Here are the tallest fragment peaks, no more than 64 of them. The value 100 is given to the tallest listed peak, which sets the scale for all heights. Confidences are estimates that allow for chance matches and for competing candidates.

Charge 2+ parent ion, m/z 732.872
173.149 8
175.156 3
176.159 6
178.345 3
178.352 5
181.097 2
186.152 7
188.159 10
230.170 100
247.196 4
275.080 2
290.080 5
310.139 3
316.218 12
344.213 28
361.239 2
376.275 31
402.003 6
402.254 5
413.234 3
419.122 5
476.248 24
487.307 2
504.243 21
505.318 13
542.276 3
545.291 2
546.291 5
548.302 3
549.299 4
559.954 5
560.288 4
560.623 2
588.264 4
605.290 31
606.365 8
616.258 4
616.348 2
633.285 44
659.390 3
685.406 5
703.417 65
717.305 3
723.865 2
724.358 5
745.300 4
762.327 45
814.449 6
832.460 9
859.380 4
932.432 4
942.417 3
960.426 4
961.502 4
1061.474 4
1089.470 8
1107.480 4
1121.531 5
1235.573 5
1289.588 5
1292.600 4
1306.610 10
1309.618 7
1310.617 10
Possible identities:
1. (tmt)-NC(cam)EEPTEK(tmt): almost certain, 99%
PTMs: a TMT 6/10/11-plex tag on the N-terminus, carbamidomethylation on C2 and a TMT 6/10/11-plex tag on K8
Elemental formula: C55[13C]8H103N13[15N]2O22S
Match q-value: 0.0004
From protein: Peroxiredoxin-6 (PRDX6, P30041)
Protein's organism: Homo sapiens
Measured neutral mass: 1463.729 Da
Termini: one end was not made by the enzyme
Stretches of unproven order: none
Marked peaks:
tag ion 230.170
y4 703.417
b4 762.327
b3 633.285
y1 376.275
a3 605.290
b1 344.213
a2 476.248
b2 504.243
y2 505.318
a1 316.218
y5 832.460
y3 606.365
b7 1089.470
y5-H2O 814.449
y7 1121.531
precursor-NH3(2+) 724.358
y4-H2O 685.406
int. C(cam)E 290.080
int. C(cam)EE 419.122
b5 859.380
b6 960.426
a6 932.432
a7 1061.474
b4-NH3 745.300
b3-NH3 616.258
y6 961.502
b6-H2O 942.417
y2-H2O 487.307
precursor-H2O(2+) 723.865

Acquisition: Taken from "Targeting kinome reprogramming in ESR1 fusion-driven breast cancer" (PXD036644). Species in the dataset: Homo sapiens and Mus musculus. Experimental condition: material: patient-derived xenograft tumor; clinical group: ER-positive breast cancer; fraction: 05. Digestion of the proteins employed trypsin. Run on LTQ Orbitrap, fragmented with HCD.